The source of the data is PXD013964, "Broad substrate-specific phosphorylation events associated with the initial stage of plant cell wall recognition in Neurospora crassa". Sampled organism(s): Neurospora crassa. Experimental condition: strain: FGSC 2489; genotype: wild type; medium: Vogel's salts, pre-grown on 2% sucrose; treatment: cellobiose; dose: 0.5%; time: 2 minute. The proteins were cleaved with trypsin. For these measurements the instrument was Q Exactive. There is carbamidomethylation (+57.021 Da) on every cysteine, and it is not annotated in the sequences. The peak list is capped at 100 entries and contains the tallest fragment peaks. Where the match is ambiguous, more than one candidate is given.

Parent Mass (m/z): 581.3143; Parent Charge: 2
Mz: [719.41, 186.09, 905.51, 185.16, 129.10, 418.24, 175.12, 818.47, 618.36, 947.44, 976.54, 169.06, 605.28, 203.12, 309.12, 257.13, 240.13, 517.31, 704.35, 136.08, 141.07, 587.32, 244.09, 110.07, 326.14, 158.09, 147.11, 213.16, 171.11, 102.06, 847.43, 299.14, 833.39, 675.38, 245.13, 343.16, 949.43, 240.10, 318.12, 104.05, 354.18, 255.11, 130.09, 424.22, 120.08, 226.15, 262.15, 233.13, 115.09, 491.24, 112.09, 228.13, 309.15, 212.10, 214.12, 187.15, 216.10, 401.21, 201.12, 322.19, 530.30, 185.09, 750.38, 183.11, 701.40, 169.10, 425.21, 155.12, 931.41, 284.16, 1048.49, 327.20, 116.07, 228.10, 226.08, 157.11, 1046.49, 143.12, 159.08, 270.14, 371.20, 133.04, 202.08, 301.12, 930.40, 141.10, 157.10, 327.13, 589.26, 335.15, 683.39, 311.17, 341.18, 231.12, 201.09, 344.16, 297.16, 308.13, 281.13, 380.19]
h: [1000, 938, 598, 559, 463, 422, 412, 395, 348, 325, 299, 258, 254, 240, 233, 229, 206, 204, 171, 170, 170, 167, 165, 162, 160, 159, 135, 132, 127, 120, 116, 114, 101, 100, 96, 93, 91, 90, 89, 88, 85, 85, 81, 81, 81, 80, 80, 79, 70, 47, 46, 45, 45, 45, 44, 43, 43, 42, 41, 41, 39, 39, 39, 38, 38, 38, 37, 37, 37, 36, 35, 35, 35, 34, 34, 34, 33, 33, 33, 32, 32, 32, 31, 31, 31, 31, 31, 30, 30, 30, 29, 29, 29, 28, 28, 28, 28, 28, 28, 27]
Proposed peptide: ANASVTTVGVSR
Estimated confidence: confident
Formula: C47H84N16O18
Cleavages seen: 9 of 11
Protein's organism: Neurospora crassa
Residues whose order the peaks leave open: A1-N2, G9-V10
Interpreted peaks: 719.41 [y7]; 186.09 [b2]; 905.51 [y9]; 129.10 [internal VG-CO]; 418.24 [y4]; 175.12 [y1]; 818.47 [y8]; 618.36 [y6]; 976.54 [y10]; 169.06 [b2-NH3]; 257.13 [b3]; 517.31 [y5]; 141.07 [internal AS-H2O]; 326.14 [b4-H2O]; 158.09 [a2]; 245.13 [y2-NH3]; 240.10 [b3-NH3]; 262.15 [y2]; 112.09 [Imm-R-NH3]; 401.21 [y4-NH3]; 201.12 [internal VT]; 183.11 [internal VT-H2O]; 701.40 [y7-H2O]; 425.21 [b5-H2O]; 157.11 [y1-H2O]; 159.08 [internal AS]; 157.10 [internal VG]; 327.13 [b4-NH3]; 344.16 [b4]